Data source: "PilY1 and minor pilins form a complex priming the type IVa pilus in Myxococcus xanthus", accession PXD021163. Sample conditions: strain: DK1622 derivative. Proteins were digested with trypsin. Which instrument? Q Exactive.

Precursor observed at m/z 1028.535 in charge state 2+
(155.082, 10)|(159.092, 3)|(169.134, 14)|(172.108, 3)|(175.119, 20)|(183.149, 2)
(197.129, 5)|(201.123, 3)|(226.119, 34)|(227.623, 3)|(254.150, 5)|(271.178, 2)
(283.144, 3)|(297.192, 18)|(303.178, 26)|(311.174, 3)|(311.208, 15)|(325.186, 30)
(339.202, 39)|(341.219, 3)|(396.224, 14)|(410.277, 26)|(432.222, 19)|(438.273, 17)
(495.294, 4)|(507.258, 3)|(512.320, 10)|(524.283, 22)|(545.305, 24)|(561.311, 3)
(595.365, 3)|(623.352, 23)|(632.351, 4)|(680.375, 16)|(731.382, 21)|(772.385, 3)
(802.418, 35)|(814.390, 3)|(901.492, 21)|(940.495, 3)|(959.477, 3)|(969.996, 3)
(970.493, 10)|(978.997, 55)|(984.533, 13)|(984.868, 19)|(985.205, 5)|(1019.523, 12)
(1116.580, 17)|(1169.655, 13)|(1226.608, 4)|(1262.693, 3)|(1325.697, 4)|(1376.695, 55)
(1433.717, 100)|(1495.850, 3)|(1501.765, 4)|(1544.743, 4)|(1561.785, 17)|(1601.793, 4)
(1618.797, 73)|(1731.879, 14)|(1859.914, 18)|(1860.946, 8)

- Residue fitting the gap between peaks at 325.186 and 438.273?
  Gap: 113.087 | Match: leucine or isoleucine (L/I) | Residue mass: 113.084

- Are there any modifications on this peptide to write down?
  No.

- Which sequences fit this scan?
  VPGALGQGPYSQVAWLEGAR, 99%

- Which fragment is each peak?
  175.119  y1
303.178  y3
432.222  y4
545.305  y5
731.382  y6
802.418  y7
901.492  y8
1116.580  y10
1376.695  y12
1433.717  y13
1561.785  y14
1618.797  y15
1731.879  y16
1859.914  y18
978.997  y19++
197.129  b2
254.150  b3
325.186  b4
438.273  b5
495.294  b6
623.352  b7
680.375  b8
940.495  b10
1325.697  b14
1544.743  y14-NH3
772.385  y14-H2O++
1601.793  y15-NH3
969.996  y19-H2O++
970.493  y19-NH3++
169.134  a2
297.192  a4
410.277  a5
1019.523  p-H2O++
155.082  int(PG)
226.119  int(PGA)
339.202  int(PGAL)
396.224  int(PGALG)
524.283  int(PGALGQ)
159.092  imm(W)

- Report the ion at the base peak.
  m/z 1433.717 = y13; the last 13 residues (GPYSQVAWLEGAR), charge 1+.

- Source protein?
  WD domain G-beta repeat protein (MXAN_1658, Q1DBR3), residues 323 to 342.

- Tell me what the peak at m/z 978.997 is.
  The ion observed at m/z 978.997 is y19++. It represents the last 19 residues (PGALGQGPYSQVAWLEGAR), charge 2+.

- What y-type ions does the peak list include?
  y1, y3, y4, y5, y6, y7, y8, y10, y12, y13, y14, y15, y16, y18 and y19.